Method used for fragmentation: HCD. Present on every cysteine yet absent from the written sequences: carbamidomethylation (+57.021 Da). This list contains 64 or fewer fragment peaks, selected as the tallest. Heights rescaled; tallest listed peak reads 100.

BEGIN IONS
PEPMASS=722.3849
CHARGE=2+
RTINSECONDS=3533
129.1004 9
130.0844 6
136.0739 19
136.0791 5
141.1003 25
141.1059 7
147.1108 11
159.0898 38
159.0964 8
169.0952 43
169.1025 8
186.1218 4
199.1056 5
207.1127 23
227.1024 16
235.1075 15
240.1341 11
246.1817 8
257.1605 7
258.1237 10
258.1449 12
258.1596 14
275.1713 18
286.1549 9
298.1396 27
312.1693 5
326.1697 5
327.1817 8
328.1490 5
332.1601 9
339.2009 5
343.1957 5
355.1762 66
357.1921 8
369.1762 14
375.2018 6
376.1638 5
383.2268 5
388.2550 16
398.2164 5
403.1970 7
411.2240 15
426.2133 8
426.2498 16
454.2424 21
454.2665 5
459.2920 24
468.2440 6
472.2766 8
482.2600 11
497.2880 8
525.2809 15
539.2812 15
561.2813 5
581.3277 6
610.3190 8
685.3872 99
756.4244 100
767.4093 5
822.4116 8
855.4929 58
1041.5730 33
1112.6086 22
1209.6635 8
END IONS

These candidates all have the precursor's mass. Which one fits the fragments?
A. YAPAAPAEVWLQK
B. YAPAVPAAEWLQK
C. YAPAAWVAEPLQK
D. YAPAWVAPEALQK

It's D: YAPAWVAPEALQK.

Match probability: 0.99
Fragment annotation: 756.4244 [y7] | 685.3872 [y6] | 355.1762 [PAW internal] | 855.4929 [y8] | 169.0952 [AP internal] | 159.0898 [imm W] | 1041.5730 [y9] | 298.1396 [APE internal] | 141.1003 [AP-CO internal] | 459.2920 [y4] | 207.1127 [a2] | 1112.6086 [y10] | 454.2424 [PAWV internal] | 136.0739 [imm Y] | 275.1713 [y2] | 388.2550 [y3] | 227.1024 [PE internal] | 539.2812 [PEALQ internal] | 525.2809 [PAWVA internal] | 235.1075 [b2] | 411.2240 [PEAL internal] | 369.1762 [APEA internal] | 258.1596 [WV-CO internal] | 258.1449 [y2-NH3] | 240.1341 [APA internal] | 147.1108 [y1] | 258.1237 [AW internal] | 129.1004 [y1-H2O] | 332.1601 [b3] | 286.1549 [WV internal] | 357.1921 [AWV internal] | 426.2133 [APAW internal] | 1209.6635 [y11] | 257.1605 [y2-H2O] | 403.1970 [b4] | 130.0844 [y1-NH3] | 375.2018 [a4] | 343.1957 [y6^2] | 199.1056 [PE-CO internal]